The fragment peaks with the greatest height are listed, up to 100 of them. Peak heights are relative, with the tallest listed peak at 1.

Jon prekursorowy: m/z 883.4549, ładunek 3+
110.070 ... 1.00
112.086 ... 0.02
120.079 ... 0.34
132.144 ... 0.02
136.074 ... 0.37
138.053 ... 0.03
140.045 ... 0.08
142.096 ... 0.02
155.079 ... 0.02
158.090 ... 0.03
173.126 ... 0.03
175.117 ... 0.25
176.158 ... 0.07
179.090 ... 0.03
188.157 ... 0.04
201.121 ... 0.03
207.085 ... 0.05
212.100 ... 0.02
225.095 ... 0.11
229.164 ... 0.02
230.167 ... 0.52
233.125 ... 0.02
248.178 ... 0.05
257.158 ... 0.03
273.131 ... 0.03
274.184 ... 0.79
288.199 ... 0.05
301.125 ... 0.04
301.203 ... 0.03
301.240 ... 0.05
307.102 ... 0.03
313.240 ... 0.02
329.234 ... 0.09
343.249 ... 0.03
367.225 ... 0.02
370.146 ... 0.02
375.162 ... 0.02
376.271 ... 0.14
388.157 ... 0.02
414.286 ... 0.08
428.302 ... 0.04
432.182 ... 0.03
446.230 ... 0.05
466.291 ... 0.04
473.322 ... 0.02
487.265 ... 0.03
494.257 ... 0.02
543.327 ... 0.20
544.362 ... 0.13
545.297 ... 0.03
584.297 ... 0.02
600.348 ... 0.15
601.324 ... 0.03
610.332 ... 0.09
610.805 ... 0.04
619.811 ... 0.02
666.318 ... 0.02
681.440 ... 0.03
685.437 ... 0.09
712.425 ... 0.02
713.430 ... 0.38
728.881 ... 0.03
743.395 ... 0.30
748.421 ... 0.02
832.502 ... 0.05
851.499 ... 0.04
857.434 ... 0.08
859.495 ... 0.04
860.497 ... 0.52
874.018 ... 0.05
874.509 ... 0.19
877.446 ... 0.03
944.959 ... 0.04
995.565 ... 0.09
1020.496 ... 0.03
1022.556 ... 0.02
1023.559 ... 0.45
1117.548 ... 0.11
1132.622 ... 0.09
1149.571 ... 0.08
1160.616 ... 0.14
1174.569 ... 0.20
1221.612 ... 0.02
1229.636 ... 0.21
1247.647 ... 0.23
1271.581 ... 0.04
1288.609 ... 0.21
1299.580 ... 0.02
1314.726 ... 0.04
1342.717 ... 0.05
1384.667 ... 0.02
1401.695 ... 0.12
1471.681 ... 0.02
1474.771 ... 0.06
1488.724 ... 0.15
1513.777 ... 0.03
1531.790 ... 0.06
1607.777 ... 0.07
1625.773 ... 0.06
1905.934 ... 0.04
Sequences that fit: {"(+229.16)-VVDGIFYHSLNGPYNPTVGDVR": "99%"}
Share of listed intensity explained: 82%; Precursor neutral mass: 2647.343 Da
Peak assignments: 110.070 = immonium H, 112.086 = immonium R-NH3, 120.079 = immonium F, 136.074 = immonium Y, 155.079 = internal GP, 158.090 = y1-NH3, 173.126 = internal SL-CO, 175.117 = y1, 201.121 = internal SL, 207.085 = internal HS-H2O, 212.100 = internal NP, 225.095 = internal HS, 230.167 = cleaved tag, 257.158 = y2-NH3, 273.131 = internal YH-CO, 274.184 = y2, 301.125 = internal YH, 301.240 = a1, 329.234 = b1, 370.146 = internal YHS-H2O, 375.162 = internal PYN, 388.157 = internal YHS, 428.302 = b2, 432.182 = internal NGPY, 446.230 = y4, 543.327 = b3, 545.297 = y5, 600.348 = b4, 685.437 = a5, 713.430 = b5, 728.881 = b11-H2O^2, 743.395 = y7, 832.502 = a6, 857.434 = y8, 860.497 = b6, 877.446 = precursor-H2O^3, 944.959 = b15-NH3^2, 995.565 = a7, 1020.496 = y9, 1023.559 = b7, 1117.548 = y10, 1132.622 = a8, 1160.616 = b8, 1174.569 = y11, 1229.636 = b9-H2O, 1247.647 = b9, 1271.581 = y12-NH3, 1288.609 = y12, 1342.717 = b10-H2O, 1384.667 = y13-NH3, 1401.695 = y13, 1474.771 = b11, 1488.724 = y14, 1513.777 = b12-H2O, 1531.790 = b12, 1607.777 = y15-H2O, 1625.773 = y15, 1905.934 = b15

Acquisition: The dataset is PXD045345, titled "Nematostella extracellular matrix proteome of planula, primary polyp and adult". Origin (species): Nematostella vectensis. Sample conditions: material: decellularized mesoglea (extracellular matrix). The proteins were cleaved with trypsin. The data come from Q Exactive.